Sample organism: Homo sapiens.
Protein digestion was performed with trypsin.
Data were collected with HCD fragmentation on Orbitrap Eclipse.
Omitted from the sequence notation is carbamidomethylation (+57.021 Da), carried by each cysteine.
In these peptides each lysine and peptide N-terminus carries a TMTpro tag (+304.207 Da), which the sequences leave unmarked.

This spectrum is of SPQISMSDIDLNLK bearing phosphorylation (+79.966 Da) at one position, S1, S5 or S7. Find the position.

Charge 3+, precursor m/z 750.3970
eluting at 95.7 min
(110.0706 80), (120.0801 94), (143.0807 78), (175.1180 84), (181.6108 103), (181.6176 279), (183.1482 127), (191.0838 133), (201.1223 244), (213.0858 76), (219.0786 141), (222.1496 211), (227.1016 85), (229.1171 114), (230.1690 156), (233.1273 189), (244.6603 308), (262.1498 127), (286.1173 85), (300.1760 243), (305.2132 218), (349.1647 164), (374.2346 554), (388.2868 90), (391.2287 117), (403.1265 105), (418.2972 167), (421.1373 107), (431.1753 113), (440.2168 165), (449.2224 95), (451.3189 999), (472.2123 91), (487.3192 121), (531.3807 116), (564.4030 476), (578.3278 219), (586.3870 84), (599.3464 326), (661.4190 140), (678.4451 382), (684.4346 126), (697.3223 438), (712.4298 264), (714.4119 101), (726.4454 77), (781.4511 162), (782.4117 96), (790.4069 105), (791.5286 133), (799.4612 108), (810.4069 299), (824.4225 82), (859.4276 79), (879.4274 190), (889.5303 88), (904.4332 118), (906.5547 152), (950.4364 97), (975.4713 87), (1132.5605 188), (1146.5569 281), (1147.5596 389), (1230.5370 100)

Compatible with b1 at 472.2123, b3 at 697.3223 and b4 at 810.4069: S1. Not compatible: S5. Putting the modification on S1 matches b1 at 472.2123, b3 at 697.3223 and b4 at 810.4069; putting it on S7 does not. S1 carries the modification: S(+79.97)PQISMSDIDLNLK.

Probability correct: 0.99
Interpreted peaks:
451.3189	y1
564.4030	y2
697.3223	b3
678.4451	y3
599.3464	b3-H3PO4
810.4069	b4
712.4298	b4-H3PO4
305.2132	tag ion
879.4274	b5-H2O
1132.5605	b8-H3PO4
906.5547	y5
661.4190	y3-NH3
791.5286	y4
431.1753	SDID internal
799.4612	b5-H3PO4
421.1373	SMSD internal
1230.5370	b8
782.4117	a4
472.2123	b1
889.5303	y5-NH3